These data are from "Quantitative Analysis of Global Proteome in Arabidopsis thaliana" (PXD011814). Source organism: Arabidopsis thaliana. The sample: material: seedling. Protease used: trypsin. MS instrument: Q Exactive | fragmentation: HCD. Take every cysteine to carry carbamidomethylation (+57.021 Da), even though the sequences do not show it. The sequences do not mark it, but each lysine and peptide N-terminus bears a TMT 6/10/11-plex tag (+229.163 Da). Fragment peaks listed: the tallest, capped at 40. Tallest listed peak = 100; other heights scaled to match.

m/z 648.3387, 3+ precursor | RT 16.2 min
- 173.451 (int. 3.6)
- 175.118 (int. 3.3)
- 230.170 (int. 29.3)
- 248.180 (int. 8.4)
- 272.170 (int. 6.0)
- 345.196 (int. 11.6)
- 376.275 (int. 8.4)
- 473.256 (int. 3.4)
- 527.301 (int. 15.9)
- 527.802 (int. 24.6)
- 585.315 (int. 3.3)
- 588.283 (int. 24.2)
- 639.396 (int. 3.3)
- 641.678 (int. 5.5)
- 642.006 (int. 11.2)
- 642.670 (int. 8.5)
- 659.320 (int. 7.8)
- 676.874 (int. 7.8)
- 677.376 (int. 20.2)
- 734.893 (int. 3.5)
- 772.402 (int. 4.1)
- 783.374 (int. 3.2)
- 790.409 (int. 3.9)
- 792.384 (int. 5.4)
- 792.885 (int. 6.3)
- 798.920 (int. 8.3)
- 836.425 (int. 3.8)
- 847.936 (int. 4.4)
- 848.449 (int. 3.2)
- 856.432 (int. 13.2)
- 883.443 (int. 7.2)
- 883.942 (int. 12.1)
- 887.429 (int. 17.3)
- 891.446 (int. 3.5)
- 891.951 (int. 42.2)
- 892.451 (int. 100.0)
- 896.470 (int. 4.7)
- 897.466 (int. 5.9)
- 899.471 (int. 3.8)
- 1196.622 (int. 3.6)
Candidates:
1. DRFDSGDKYEPR, probability 90%
Modifications: only the fixed ones | Calculated mass: 1941.9950 Da | Matched intensity: 13% | Measured neutral mass: 1941.994 Da
Explained peaks: 175.118 y1, 272.170 y2, 345.196 b1, 836.425 b10(2+), 642.670 prec-17(3+), 230.170 tag ion